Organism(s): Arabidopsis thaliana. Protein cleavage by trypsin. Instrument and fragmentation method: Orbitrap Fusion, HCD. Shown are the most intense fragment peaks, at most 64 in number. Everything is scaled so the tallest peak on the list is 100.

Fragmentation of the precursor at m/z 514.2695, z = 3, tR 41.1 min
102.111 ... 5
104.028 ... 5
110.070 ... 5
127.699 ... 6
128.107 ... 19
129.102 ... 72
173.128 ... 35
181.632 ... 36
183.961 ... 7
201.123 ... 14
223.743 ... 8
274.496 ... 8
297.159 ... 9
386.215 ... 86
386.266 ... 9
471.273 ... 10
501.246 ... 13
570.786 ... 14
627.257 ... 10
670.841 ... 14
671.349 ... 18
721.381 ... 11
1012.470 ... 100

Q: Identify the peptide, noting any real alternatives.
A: VTSLKPEDGLDPNR, near certain, 99%

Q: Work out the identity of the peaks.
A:
1012.470,y9
386.215,y3
173.128,a2
671.349,y6
201.123,b2
670.841,y12^2+
570.786,y10^2+
501.246,y4

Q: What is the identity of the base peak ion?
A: The peak at m/z 1012.470 is assigned to y9, which represents the last 9 residues (PEDGLDPNR), charge 1+.

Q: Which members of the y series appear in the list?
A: y3, y4, y6, y9, y10 and y12.

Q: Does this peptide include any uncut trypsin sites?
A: No missed sites.